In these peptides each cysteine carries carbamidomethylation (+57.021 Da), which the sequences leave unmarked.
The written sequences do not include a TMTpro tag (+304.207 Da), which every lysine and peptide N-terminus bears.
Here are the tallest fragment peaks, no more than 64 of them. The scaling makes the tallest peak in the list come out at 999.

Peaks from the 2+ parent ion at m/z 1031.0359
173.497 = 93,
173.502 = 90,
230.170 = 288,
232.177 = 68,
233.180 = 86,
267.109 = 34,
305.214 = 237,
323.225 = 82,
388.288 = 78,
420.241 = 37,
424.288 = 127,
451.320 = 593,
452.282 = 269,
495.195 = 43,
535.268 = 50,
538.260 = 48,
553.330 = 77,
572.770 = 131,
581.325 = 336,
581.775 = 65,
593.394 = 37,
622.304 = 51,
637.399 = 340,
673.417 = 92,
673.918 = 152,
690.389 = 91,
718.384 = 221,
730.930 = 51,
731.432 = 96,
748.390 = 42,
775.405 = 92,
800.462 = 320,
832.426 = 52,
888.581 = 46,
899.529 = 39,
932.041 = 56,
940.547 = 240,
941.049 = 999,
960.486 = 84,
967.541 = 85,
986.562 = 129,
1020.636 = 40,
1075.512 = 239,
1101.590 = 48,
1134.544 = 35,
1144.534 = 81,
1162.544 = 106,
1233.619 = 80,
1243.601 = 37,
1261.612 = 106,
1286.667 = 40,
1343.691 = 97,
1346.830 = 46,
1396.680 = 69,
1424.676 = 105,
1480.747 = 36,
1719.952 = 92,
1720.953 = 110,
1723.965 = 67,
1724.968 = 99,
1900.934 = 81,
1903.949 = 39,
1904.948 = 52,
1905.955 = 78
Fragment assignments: 451.32 y1 | 637.40 y2 | 800.46 y3 | 899.53 y4 | 986.56 y5 | 1101.59 y6 | 1286.67 y8 | 1343.69 y9 | 1480.75 y10 | 452.28 b1 | 581.33 b2 | 718.38 b3 | 775.41 b4 | 832.43 b5 | 960.49 b6 | 1075.51 b7 | 538.26 b7^2 | 1162.54 b8 | 581.78 b8^2 | 1261.61 b9 | 1424.68 b10 | 1144.53 b8-H2O | 572.77 b8-H2O^2 | 1243.60 b9-H2O | 622.30 b9-H2O^2 | 424.29 a1 | 553.33 a2 | 690.39 a3 | 1134.54 a8 | 1233.62 a9 | 1396.68 a10 | 267.11 EH internal | 305.21 tag ion
Ranking:
1) FEHGGQDSVYWK 99%
Calculated monoisotopic mass: 2060.0613 Da
Precursor mass error: -2.0 ppm
Explained intensity: 56%
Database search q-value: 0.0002
Protein match: F-box protein 2 (Fbxo2, A0A8I6A9Y7)
Residues: 366-377
Species: Rattus norvegicus
Precursor neutral mass: 2060.057 Da

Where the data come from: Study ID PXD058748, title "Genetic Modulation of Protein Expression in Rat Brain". The origin of the sample is Rattus norvegicus. Conditions of this sample: material: whole brain. Peptides were produced with trypsin as the protease. Tandem mass spectra were obtained on Orbitrap Fusion by means of HCD fragmentation.